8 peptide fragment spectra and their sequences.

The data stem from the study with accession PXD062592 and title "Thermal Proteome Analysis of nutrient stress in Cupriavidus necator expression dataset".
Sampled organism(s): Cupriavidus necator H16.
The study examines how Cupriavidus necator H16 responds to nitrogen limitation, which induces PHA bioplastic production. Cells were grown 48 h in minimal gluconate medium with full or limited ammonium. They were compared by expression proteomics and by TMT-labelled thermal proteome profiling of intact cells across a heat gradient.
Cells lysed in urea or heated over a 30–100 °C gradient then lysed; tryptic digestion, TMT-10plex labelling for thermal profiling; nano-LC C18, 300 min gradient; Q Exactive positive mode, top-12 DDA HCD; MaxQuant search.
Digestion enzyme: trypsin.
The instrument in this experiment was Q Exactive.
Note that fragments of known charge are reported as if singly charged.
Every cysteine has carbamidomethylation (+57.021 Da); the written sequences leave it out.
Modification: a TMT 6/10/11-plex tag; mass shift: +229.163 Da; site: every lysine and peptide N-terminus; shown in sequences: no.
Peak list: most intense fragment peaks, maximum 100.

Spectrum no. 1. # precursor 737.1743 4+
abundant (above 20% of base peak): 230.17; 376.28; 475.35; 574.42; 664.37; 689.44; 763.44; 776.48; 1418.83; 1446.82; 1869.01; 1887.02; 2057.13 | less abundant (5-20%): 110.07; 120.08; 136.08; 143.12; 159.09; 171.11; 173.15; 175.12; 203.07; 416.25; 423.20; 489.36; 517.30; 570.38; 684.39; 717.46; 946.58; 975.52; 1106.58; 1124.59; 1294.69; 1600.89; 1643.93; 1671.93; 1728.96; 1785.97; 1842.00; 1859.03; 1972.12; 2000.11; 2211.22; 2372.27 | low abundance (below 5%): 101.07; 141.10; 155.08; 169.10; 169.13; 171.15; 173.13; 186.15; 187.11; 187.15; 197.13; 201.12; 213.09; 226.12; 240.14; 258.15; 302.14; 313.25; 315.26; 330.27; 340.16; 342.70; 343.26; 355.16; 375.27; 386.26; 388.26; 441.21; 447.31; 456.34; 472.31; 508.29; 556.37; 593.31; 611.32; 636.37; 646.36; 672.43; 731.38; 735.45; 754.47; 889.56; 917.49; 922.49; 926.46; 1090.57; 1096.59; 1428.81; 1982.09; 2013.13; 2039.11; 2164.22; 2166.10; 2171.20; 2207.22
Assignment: WTFVPDNKPGAGGTIGISDVVK
How sure: confident
Matched intensity: 82%; Taxon: Cupriavidus necator; Measured neutral mass: 2944.668 Da
Ions assigned: 120.08 [Imm-F]; 143.12 [IG-CO internal]; 155.08 [PG internal]; 159.09 [Imm-W]; 169.13 [VP-CO internal]; 171.11 [IG internal]; 173.13 [IS-CO internal]; 197.13 [VP internal]; 201.12 [IS internal]; 203.07 [SD internal]; 213.09 [PD internal]; 226.12 [PGA internal]; 230.17 [cleaved tag]; 240.14 [GIS-H2O internal]; 258.15 [GIS internal]; 302.14 [SDV internal]; 340.16 [PGAGG internal]; 376.28 [y1]; 388.26 [a1]; 416.25 [b1]; 441.21 [PGAGGT internal]; 472.31 [NK internal]; 475.35 [y2]; 517.30 [b2]; 574.42 [y3]; 636.37 [a3]; 646.36 [b3-H2O]; 664.37 [b3]; 684.39 [PDNK internal]; 689.44 [y4]; 735.45 [a4]; 763.44 [b4]; 776.48 [y5]; 889.56 [y6]; 946.58 [y7]; 975.52 [b6]; 1418.83 [a8]; 1428.81 [b8-H2O]; 1446.82 [b8]; 1600.89 [b10]; 1643.93 [a11]; 1671.93 [b11]; 1728.96 [b12]; 1785.97 [b13]; 1859.03 [a14]; 1869.01 [b14-H2O]; 1887.02 [b14]; 1972.12 [a15]; 1982.09 [b15-H2O]; 2000.11 [b15]; 2039.11 [b16-H2O]; 2057.13 [b16]; 2372.27 [b19]

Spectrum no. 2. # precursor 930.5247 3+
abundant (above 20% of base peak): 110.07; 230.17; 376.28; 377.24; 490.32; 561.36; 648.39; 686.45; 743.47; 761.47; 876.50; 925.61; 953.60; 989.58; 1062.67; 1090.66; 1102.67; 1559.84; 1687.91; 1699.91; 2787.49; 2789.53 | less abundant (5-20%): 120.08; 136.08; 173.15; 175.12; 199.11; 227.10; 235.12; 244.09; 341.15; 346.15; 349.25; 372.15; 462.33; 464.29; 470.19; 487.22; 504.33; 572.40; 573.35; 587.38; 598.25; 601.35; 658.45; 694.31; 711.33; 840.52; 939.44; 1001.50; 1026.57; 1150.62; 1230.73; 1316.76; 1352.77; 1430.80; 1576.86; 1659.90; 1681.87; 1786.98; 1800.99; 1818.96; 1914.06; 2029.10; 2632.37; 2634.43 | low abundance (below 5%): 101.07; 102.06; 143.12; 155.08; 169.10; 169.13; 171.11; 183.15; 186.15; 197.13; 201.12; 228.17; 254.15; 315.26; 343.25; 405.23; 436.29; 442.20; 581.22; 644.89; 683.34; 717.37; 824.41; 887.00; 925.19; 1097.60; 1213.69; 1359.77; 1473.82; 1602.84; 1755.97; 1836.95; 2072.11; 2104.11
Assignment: FLPVGPLHPENEQLIDISGQK
How sure: confident
Matched intensity: 80%; Taxon: Cupriavidus necator; Measured neutral mass: 2788.552 Da
Ions assigned: 101.07 [Imm-Q]; 102.06 [Imm-E]; 110.07 [Imm-H]; 120.08 [Imm-F]; 155.08 [GP internal]; 169.13 [PV-CO internal]; 197.13 [PV internal]; 199.11 [PE-CO internal]; 201.12 [IS internal]; 227.10 [PE internal]; 230.17 [cleaved tag]; 235.12 [HP internal]; 244.09 [EN internal]; 254.15 [PVG internal]; 341.15 [PEN internal]; 349.25 [a1]; 372.15 [NEQ internal]; 376.28 [y1]; 377.24 [b1]; 405.23 [GPLH internal]; 462.33 [a2]; 464.29 [PVGPL internal]; 470.19 [PENE internal]; 490.32 [b2]; 504.33 [y2]; 561.36 [y3]; 587.38 [b3]; 598.25 [PENEQ internal]; 601.35 [PVGPLH internal]; 648.39 [y4]; 658.45 [a4]; 686.45 [b4]; 711.33 [PENEQL internal]; 743.47 [b5]; 761.47 [y5]; 840.52 [b6]; 876.50 [y6]; 925.61 [a7]; 953.60 [b7]; 989.58 [y7]; 1062.67 [a8]; 1090.66 [b8]; 1102.67 [y8]; 1213.69 [y9-NH3]; 1230.73 [y9]; 1316.76 [b10]; 1359.77 [y10]; 1430.80 [b11]; 1473.82 [y11]; 1559.84 [b12]; 1687.91 [b13]; 1699.91 [y13]; 1800.99 [b14]; 1818.96 [y14-H2O]; 1914.06 [b15]; 2029.10 [b16]

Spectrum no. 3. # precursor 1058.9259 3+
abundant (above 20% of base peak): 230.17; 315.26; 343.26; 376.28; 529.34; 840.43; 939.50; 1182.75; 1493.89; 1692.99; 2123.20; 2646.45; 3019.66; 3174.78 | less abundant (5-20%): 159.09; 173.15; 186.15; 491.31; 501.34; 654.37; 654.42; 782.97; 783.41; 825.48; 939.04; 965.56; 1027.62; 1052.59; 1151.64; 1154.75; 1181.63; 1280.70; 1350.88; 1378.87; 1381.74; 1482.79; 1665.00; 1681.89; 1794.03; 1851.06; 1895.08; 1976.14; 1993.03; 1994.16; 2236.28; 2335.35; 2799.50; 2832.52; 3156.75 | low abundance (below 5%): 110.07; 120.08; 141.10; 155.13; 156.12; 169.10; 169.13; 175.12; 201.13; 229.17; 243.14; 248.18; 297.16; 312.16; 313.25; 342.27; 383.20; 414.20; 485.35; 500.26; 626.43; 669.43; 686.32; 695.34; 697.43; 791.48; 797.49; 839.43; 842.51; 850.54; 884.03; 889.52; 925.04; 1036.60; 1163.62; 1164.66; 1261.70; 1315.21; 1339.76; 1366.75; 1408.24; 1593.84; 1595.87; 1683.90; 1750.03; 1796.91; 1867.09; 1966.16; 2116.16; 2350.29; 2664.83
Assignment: LWPAQKPVDAQTTVELVGEYDK
How sure: confident
Matched intensity: 86%; Taxon: Cupriavidus necator; Measured neutral mass: 3173.756 Da
Ions assigned: 141.10 [PA-CO internal]; 159.09 [Imm-W]; 169.10 [PA internal]; 201.13 [TV internal]; 230.17 [cleaved tag]; 243.14 [EL internal]; 297.16 [PAQ internal]; 312.16 [PVD internal]; 315.26 [a1]; 343.26 [b1]; 376.28 [y1]; 383.20 [PVDA internal]; 491.31 [y2]; 501.34 [a2]; 529.34 [b2]; 654.37 [y3]; 654.42 [PAQK internal]; 669.43 [a4]; 697.43 [b4]; 782.97 [b10 2+]; 783.41 [y4]; 797.49 [a5]; 825.48 [b5]; 840.43 [y5]; 850.54 [PAQKPV internal]; 939.04 [b13-H2O 2+]; 939.50 [y6]; 1052.59 [y7]; 1154.75 [a6]; 1163.62 [y8-H2O]; 1181.63 [y8]; 1182.75 [b6]; 1280.70 [y9]; 1315.21 [y20-NH3 2+]; 1350.88 [a8]; 1378.87 [b8]; 1381.74 [y10]; 1408.24 [y21-NH3 2+]; 1482.79 [y11]; 1493.89 [b9]; 1593.84 [y12-NH3]; 1665.00 [a11]; 1681.89 [y13]; 1692.99 [b11]; 1794.03 [b12]; 1796.91 [y14]; 1867.09 [a13]; 1895.08 [b13]; 1966.16 [a14]; 1976.14 [b14-H2O]; 1993.03 [y16]; 1994.16 [b14]; 2123.20 [b15]; 2236.28 [b16]; 2335.35 [b17]; 2350.29 [y17]; 2646.45 [y20]; 2799.50 [b21]; 2832.52 [y21]; 3174.78 [parent]

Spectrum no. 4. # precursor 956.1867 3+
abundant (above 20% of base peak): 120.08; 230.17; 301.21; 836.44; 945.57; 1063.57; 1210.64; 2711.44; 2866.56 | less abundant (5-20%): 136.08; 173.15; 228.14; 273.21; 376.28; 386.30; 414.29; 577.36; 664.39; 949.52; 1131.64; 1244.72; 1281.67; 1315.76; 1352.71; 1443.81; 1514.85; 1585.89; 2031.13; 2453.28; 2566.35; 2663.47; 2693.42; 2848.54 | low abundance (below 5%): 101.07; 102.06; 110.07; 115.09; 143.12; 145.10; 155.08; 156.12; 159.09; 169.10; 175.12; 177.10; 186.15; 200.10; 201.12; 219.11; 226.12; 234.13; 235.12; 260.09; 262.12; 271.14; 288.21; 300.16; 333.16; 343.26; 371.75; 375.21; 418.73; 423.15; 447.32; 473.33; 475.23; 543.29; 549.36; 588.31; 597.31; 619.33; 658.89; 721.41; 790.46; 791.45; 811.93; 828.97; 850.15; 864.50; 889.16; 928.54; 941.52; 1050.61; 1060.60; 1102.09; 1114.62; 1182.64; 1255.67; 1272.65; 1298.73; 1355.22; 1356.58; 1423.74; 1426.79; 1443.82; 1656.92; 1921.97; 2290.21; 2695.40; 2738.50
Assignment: AIYSGDLNFAAAQALADKLRDGQ
How sure: confident
Matched intensity: 79%; Taxon: Cupriavidus necator; Measured neutral mass: 2865.538 Da
Ions assigned: 101.07 [Imm-Q]; 120.08 [Imm-F]; 136.08 [Imm-Y]; 200.10 [AQ internal]; 219.11 [FA internal]; 228.14 [LN internal]; 230.17 [cleaved tag]; 234.13 [NF-CO internal]; 260.09 [SGD internal]; 262.12 [NF internal]; 271.14 [AAQ internal]; 273.21 [a1]; 300.16 [LAD internal]; 301.21 [b1]; 333.16 [NFA internal]; 375.21 [LNF internal]; 386.30 [a2]; 414.29 [b2]; 423.15 [YSGD internal]; 475.23 [y4]; 549.36 [a3]; 577.36 [b3]; 588.31 [y5]; 664.39 [b4]; 721.41 [b5]; 828.97 [y14 2+]; 836.44 [b6]; 928.54 [y6-NH3]; 945.57 [y6]; 949.52 [b7]; 1060.60 [y7]; 1063.57 [b8]; 1102.09 [y19 2+]; 1114.62 [y8-NH3]; 1131.64 [y8]; 1182.64 [a9]; 1210.64 [b9]; 1244.72 [y9]; 1281.67 [b10]; 1298.73 [y10-NH3]; 1315.76 [y10]; 1352.71 [b11]; 1423.74 [b12]; 1426.79 [y11-NH3]; 1443.81 [y11]; 1514.85 [y12]; 1585.89 [y13]; 1656.92 [y14]; 2031.13 [y17]; 2290.21 [y20]; 2453.28 [y21]; 2566.35 [y22]; 2663.47 [b21]; 2866.56 [parent]

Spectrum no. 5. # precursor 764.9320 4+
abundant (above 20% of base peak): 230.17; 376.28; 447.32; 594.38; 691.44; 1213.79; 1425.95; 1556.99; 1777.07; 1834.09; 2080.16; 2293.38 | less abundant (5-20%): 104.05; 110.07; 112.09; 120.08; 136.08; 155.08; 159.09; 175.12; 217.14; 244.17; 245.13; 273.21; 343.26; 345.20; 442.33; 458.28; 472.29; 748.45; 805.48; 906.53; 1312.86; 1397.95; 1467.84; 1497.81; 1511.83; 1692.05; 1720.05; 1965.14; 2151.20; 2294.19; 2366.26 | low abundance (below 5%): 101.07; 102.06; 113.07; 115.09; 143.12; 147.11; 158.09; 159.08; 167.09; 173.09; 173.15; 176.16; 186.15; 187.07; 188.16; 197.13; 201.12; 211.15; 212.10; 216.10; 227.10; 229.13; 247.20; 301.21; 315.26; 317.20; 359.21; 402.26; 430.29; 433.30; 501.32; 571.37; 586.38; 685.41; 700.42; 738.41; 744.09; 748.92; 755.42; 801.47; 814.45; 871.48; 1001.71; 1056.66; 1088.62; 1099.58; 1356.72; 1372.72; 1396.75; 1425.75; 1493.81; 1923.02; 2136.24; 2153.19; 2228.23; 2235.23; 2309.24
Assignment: GKKPDVIMYGGMDATGGPFAK
How sure: confident
Matched intensity: 69%; Taxon: Cupriavidus necator; Measured neutral mass: 3055.699 Da
Ions assigned: 104.05 [Imm-M]; 120.08 [Imm-F]; 136.08 [Imm-Y]; 155.08 [GP internal]; 159.08 [TG internal]; 173.09 [AT internal]; 187.07 [DA internal]; 212.10 [GGP internal]; 216.10 [TGG internal]; 217.14 [PF-CO internal]; 230.17 [cleaved tag]; 245.13 [PF internal]; 376.28 [y1]; 430.29 [y2-NH3]; 447.32 [y2]; 594.38 [y3]; 691.44 [y4]; 748.45 [y5]; 805.48 [y6]; 906.53 [y7]; 1001.71 [b3]; 1213.79 [b5]; 1312.86 [b6]; 1397.95 [a7]; 1425.95 [b7]; 1556.99 [b8]; 1692.05 [a9]; 1720.05 [b9]; 1777.07 [b10]; 1834.09 [b11]; 1965.14 [b12]; 2080.16 [b13]; 2151.20 [b14]; 2235.23 [b15-NH3]

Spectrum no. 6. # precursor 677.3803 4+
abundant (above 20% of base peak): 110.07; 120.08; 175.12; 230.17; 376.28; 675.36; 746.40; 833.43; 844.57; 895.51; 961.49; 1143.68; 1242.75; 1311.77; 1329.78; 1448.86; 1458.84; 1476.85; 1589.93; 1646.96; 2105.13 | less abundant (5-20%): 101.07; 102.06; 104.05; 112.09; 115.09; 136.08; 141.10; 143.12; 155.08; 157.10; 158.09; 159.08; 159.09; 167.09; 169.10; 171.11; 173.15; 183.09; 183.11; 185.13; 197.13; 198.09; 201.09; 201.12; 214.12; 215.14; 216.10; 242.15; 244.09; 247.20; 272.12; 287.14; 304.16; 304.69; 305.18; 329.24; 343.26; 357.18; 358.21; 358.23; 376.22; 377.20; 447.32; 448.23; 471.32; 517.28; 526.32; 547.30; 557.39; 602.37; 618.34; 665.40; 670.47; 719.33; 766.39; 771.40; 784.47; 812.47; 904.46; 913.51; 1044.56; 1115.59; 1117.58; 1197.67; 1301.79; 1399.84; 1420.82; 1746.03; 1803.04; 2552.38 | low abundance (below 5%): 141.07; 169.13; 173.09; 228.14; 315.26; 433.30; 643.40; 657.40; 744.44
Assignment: SGLKPSDVSFIGVGASAGAVAAMR
How sure: confident
Matched intensity: 65%; Taxon: Cupriavidus necator; Measured neutral mass: 2705.492 Da
Ions assigned: 104.05 [Imm-M]; 112.09 [Imm-R-NH3]; 120.08 [Imm-F]; 141.07 [AS-H2O internal]; 143.12 [GL-CO internal]; 157.10 [GV internal]; 158.09 [y1-NH3]; 159.08 [AS internal]; 171.11 [GL internal]; 175.12 [y1]; 198.09 [GAS-H2O internal]; 214.12 [GVG internal]; 216.10 [GAS internal]; 228.14 [VGA internal]; 230.17 [cleaved tag]; 242.15 [AVA internal]; 287.14 [GASA internal]; 377.20 [y3]; 448.23 [y4]; 471.32 [b5 2+]; 547.30 [y5]; 618.34 [y6]; 665.40 [b9 2+]; 675.36 [y7]; 746.40 [y8]; 833.43 [y9]; 844.57 [b4]; 904.46 [y10]; 961.49 [y11]; 1117.58 [y13]; 1143.68 [b7]; 1242.75 [b8]; 1301.79 [a9]; 1311.77 [b9-H2O]; 1329.78 [b9]; 1448.86 [a10]; 1458.84 [b10-H2O]; 1476.85 [b10]; 1589.93 [b11]; 1646.96 [b12]; 1746.03 [b13]; 1803.04 [b14]

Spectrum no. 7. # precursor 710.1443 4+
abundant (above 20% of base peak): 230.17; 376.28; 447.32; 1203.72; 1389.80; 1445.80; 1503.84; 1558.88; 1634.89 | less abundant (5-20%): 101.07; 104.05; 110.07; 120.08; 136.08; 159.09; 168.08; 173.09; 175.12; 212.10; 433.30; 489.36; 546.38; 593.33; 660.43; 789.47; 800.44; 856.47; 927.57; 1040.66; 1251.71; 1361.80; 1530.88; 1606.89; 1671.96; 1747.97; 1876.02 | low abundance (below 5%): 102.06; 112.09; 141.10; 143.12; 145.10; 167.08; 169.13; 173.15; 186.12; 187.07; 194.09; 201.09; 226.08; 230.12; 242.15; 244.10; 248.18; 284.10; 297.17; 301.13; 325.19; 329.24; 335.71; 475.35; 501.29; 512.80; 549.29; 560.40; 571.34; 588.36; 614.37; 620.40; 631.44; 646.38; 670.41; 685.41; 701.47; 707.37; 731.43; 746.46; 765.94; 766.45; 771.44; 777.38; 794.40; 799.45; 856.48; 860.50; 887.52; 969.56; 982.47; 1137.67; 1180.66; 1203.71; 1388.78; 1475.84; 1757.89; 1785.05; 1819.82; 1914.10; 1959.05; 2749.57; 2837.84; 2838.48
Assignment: VVSMLAGHLNHGLLLAGMSNCGK
How sure: probable
Matched intensity: 30%; Taxon: Cupriavidus necator; Measured neutral mass: 2836.548 Da
Ions assigned: 104.05 [Imm-M]; 110.07 [Imm-H]; 230.17 [cleaved tag]; 242.15 [LAG internal]; 297.17 [y3 2+]; 329.24 [b1]; 376.28 [y1]; 433.30 [y2]; 512.80 [b8 2+]; 593.33 [y3]; 646.38 [b4]; 707.37 [y4]; 777.38 [y5-NH3]; 794.40 [y5]; 887.52 [b7]; 982.47 [y7]; 1137.67 [b9]; 1251.71 [b10]; 1388.78 [b11]; 1445.80 [b12]; 1530.88 [a13]; 1558.88 [b13]; 1671.96 [b14]; 1785.05 [b15]
Probably co-isolated: NKPEIYWNMLQTAENVAK, 4+, precursor 709.90. Ions: 447.32 [y2]; 546.38 [y3]; 660.43 [y4]; 701.47 [b2]; 789.47 [y5]; 927.57 [b4]; 1040.66 [b5]; 1203.72 [b6]; 1389.80 [b7]; 1503.84 [b8]; 1634.89 [b9]; 1747.97 [b10]; 1876.02 [b11]

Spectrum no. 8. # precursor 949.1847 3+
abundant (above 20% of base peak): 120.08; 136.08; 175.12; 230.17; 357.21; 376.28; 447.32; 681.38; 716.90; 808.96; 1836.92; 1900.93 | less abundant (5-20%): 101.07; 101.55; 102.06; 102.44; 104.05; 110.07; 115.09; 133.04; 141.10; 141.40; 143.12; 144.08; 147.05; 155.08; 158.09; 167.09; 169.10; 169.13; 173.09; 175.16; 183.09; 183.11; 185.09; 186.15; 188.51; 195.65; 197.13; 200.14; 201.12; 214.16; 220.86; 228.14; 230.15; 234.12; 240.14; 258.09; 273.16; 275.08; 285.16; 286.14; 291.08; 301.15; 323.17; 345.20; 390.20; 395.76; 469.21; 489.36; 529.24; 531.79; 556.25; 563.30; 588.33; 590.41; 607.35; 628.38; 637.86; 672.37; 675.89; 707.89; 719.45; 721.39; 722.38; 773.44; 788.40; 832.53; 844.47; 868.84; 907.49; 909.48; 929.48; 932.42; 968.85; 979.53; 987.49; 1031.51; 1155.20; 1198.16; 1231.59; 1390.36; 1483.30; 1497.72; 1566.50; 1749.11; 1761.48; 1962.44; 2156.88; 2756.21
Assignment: LGRPSGEGAM[Oxidation]VLQDEDILETIK
How sure: probable
Matched intensity: 28%; Taxon: Cupriavidus necator; Measured neutral mass: 2844.532 Da
Ions assigned: 101.07 [Imm-Q]; 102.06 [Imm-E]; 104.05 [Imm-M]; 230.17 [cleaved tag]; 376.28 [y1]; 489.36 [y2]; 590.41 [y3]; 707.89 [y10-H2O 2+]; 716.90 [y10 2+]; 719.45 [y4]; 773.44 [y11 2+]; 832.53 [y5]; 1836.92 [b16-CH4SO]; 1900.93 [b16]